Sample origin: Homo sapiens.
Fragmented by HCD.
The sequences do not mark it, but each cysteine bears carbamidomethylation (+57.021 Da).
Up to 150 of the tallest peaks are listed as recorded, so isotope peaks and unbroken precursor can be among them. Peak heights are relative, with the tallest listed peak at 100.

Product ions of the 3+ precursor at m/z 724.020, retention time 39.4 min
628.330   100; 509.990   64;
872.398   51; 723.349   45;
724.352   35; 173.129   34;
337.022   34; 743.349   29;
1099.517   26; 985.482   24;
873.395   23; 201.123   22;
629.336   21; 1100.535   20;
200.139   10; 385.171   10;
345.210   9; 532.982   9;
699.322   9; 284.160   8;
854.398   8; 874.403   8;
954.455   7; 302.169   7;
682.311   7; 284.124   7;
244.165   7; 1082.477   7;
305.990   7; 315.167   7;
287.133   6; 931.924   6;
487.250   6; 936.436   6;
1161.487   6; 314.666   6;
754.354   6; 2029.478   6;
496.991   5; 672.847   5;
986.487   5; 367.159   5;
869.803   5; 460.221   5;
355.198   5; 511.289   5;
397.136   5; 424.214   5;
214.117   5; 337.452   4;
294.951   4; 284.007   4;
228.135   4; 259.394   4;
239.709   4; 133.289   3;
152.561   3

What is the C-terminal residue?
K (lysine).

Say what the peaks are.
244.165: y(2) +PK
345.210: y(3) +T
628.330: y(6) +PGE
314.666: y(6)++
743.349: y(7) +D
872.398: y(8) +E
985.482: y(9) +I
1099.517: y(10) +N
201.123: b(2) +SL
302.169: b(3) +T
487.250: b(5) +AN
699.322: b(7) +PD
1082.477: y(10)-NH3
284.160: b(3)-H2O
355.198: b(4)-H2O
682.311: b(7)-NH3
854.398: b(9)-NH3
954.455: b(10)-H2O
173.129: a(2)
200.139: NI-CO internal
214.117: VN internal
228.135: NI internal
284.124: PDA internal
287.133: TAN internal
315.167: TVN internal
385.171: PDAT internal
629.336: y(6) iso1
873.395: y(8) iso1
874.403: y(8) iso2
986.487: y(9) iso1

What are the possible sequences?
{"SLTANPDATTVNIEDPGETPK": "near certain"}

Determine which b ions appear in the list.
b2, b3, b5 and b7.

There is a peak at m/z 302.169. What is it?
m/z 302.169 corresponds to b(3), i.e. the first 3 residues (SLT), charge 1+.